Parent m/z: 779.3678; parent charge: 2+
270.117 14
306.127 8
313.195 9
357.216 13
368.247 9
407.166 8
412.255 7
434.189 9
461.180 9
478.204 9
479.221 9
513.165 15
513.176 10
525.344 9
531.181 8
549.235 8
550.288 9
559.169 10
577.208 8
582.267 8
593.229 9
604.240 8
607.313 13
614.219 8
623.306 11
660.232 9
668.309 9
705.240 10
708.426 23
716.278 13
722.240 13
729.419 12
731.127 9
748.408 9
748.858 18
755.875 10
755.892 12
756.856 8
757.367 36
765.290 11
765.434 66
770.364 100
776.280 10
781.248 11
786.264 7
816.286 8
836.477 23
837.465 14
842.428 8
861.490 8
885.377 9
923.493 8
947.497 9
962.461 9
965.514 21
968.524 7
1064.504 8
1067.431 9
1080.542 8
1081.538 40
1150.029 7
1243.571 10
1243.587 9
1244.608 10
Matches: {"(cam)-QEYDEAGPSIVHR": "60%", "QE(cam)YDEAGPSIVHR": "10%"}
Observed mass: 1556.721 Da
Peak identities for the first candidate: 708.426 y6, 765.434 y7, 836.477 y8, 965.514 y9, 1080.542 y10, 1243.587 y11, 593.229 b4, 748.408 y7-NH3, 947.497 y9-H2O, 705.240 b5-NH3, 776.280 b6-NH3, 770.364 prec-H2O++

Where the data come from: The analysed material came from Mus musculus. Conditions of this sample: method: nanoLC-MS/MS, timsTOF Pro. Proteins were cut into peptides with trypsin.